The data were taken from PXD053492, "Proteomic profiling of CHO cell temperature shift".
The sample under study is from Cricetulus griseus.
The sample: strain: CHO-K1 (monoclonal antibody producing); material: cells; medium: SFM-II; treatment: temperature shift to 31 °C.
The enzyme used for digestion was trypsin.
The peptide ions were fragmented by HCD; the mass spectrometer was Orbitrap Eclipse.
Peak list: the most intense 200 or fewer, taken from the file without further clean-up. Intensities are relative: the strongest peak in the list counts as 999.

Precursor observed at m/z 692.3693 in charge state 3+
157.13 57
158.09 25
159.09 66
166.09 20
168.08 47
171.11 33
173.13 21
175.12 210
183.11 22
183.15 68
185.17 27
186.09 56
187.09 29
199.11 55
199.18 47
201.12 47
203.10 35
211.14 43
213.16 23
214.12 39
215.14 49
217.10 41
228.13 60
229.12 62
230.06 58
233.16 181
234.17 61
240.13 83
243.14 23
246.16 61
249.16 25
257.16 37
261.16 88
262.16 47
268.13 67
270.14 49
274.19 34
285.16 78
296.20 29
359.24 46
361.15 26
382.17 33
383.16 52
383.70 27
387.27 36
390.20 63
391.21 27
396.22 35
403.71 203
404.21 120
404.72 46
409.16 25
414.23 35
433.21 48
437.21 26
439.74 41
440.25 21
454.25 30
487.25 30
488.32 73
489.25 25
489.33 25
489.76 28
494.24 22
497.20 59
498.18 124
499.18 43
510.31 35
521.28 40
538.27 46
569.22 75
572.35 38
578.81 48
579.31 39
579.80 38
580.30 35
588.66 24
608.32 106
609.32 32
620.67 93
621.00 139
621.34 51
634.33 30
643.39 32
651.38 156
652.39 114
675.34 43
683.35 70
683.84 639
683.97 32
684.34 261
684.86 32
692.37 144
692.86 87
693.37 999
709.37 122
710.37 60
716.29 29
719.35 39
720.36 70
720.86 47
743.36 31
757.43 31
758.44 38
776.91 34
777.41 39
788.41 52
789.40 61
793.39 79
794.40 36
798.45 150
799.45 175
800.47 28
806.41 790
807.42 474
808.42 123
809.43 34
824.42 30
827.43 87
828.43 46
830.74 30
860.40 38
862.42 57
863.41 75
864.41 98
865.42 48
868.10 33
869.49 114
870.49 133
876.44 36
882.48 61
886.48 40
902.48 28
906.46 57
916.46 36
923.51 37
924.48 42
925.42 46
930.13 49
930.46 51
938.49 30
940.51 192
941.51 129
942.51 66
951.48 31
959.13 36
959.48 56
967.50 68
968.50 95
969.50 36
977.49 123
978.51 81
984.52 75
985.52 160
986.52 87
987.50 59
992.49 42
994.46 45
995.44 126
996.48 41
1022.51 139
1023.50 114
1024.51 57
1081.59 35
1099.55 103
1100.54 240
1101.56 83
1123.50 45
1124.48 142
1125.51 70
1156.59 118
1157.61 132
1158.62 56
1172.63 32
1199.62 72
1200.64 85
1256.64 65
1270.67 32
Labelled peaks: 806.41: y(7), 807.42: y(7) 13C, 175.12: y(1), 403.71: y(7)++, 940.51: b(8), 692.37: parent+++, 1022.51: y(9), 941.51: b(8) 13C, 808.42: y(7) 13C2, 709.37: y(6), 404.21: y(7)++ 13C, 1156.59: b(10), 608.32: y(5), 827.43: b(7), 942.51: b(8) 13C2, 789.40: y(7)-NH3, 246.16: y(2), 710.37: y(6) 13C, 906.46: b(16)-H2O++, 788.41: y(7)-H2O, 578.81: b(10)++, 404.72: y(7)++ 13C2, 828.43: b(7) 13C, 211.14: b(2)-NH3, 924.48: y(16)++, 521.28: y(4), 609.32: y(5) 13C, 902.48: y(8)-NH3, 158.09: y(1)-NH3
Top candidate: VKQENLDLICIPTSFQAR
Chance of being right: 99%
Modified residues: none; Chemical formula: C91H151N25O28S; Calculated monoisotopic mass: 2074.0881 Da; Share of listed intensity explained: 26%; Backbone bonds with an ion: 11 of 17; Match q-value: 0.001; Protein match: Ribose-5-phosphate isomerase (Rpia, A0A8C2LY38); Position in protein: 112-129; Species: Cricetulus griseus; Observed mass: 2074.086 Da; Stretches of unproven order: V1-K2, Q3-D7, F15-Q16